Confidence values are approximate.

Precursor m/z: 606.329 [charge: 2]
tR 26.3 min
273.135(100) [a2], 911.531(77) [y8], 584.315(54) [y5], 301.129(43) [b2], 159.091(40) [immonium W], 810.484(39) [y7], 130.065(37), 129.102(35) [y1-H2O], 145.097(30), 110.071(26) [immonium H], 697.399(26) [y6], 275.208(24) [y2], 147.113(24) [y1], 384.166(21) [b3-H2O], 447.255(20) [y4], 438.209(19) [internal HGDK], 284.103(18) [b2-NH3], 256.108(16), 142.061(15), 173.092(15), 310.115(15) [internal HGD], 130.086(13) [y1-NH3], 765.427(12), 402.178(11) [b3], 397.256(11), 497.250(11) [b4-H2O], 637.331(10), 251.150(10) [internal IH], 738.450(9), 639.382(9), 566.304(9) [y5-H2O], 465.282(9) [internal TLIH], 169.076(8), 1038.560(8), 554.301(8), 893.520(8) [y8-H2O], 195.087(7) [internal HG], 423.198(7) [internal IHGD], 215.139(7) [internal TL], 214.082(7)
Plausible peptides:
1. NWTLIHGDKK 99%
Modified residues: none | Molecular formula: C55H86N16O15 | Bonds covered: 7 of 9 | From protein: Cytosolic 10-formyltetrahydrofolate dehydrogenase (ALDH1L1, O75891) | Residues: 120-129 | Species: Homo sapiens | Measured neutral mass: 1210.643 Da

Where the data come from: Species of origin: Homo sapiens. The sample: clinical group: histologically normal; time: adult; material: liver; extract: basic reversed-phase peptide fractionation; method: basic reversed-phase fractionation, LTQ Orbitrap Velos; fraction: 24. Fragmentation mode: HCD.